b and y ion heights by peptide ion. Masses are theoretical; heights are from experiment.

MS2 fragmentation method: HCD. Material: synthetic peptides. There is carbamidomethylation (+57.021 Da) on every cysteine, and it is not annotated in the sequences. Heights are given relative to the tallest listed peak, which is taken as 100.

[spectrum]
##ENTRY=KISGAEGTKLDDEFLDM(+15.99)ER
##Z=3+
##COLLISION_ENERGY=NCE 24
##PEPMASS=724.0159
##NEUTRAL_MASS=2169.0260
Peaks
175.119: 6 y1+,
242.186: 15 b2+,
304.162: 2 y2+,
329.218: 4 b3+,
413.692: 1 y6++,
436.745: 2 b9++,
451.197: 11 y3+,
457.277: 4 b5+,
493.287: 10 b10++,
550.801: 20 b11++,
566.224: 19 y4+,
586.320: 5 b6+,
608.314: 21 b12++,
643.341: 2 b7+,
649.782: 2 y10++,
672.836: 9 b13++,
679.308: 19 y5+,
713.830: 6 y11++,
744.389: 12 b8+,
746.370: 12 b14++,
792.864: 10 y13++,
802.912: 5 b15++,
826.376: 16 y6+,
857.385: 5 y14++,
860.425: 9 b16++,
872.484: 6 b9+,
892.904: 3 y15++,
921.415: 11 y16++,
933.943: 4 b17++,
955.419: 12 y7+,
964.931: 100 y17++,
998.464: 2 b18++,
1021.473: 32 y18++,
1070.446: 9 y8+,
1185.473: 10 y9+,
1298.557: 5 y10+

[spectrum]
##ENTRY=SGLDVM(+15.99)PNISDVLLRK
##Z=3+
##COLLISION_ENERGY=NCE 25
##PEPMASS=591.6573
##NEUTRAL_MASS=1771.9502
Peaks
145.061: 7 b2+,
147.113: 1 y1+,
258.145: 14 b3+,
265.195: 1 y4++,
303.214: 1 y2+,
314.729: 2 y5++,
372.242: 1 y6++,
373.172: 18 b4+,
415.758: 2 y7++,
416.298: 2 y3+,
472.240: 7 b5+,
472.300: 1 y8++,
529.322: 1 y9++,
529.382: 3 y4+,
577.848: 59 y10++,
619.276: 5 b6+,
628.450: 3 y5+,
651.366: 58 y11++,
700.900: 42 y12++,
743.477: 3 y6+,
758.414: 100 y13++,
814.956: 13 y14++,
830.371: 1 b8+,
830.509: 6 y7+,
843.466: 5 y15++,
943.455: 1 b9+,
943.594: 1 y8+,
1057.636: 1 y9+,
1145.514: 1 b11+,
1154.689: 8 y10+,
1244.583: 1 b12+,
1301.725: 1 y11+

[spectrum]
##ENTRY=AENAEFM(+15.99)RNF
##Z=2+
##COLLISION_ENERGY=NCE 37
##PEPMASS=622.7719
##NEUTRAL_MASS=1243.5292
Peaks
166.086: 29 y1+,
201.087: 100 b2+,
280.129: 4 y2+,
315.130: 69 b3+,
386.167: 14 b4+,
436.230: 35 y3+,
583.266: 25 y4+,
730.334: 57 y5+,
859.377: 36 y6+,
930.414: 20 y7+,
1044.457: 18 y8+

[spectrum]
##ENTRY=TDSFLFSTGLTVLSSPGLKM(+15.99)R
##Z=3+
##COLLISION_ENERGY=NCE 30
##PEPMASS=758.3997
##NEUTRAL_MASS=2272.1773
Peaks
175.119: 6 y1+,
217.082: 47 b2+,
304.114: 36 b3+,
322.154: 3 y2+,
359.207: 3 y6++,
446.239: 2 y8++,
450.249: 4 y3+,
451.182: 17 b4+,
502.781: 5 y9++,
552.316: 3 y10++,
564.266: 17 b5+,
602.840: 11 y11++,
620.355: 2 y5+,
659.382: 6 y12++,
687.892: 19 y13++,
711.335: 2 b6+,
717.408: 29 y6+,
738.416: 25 y14++,
781.932: 64 y15++,
804.440: 17 y7+,
855.466: 100 y16++,
891.472: 41 y8+,
912.008: 47 y17++,
985.543: 11 y18++,
1004.556: 36 y9+,
1029.059: 18 y19++,
1103.624: 14 y10+,
1204.672: 18 y11+,
1317.756: 2 y12+,
1374.777: 3 y13+,
1475.825: 2 y14+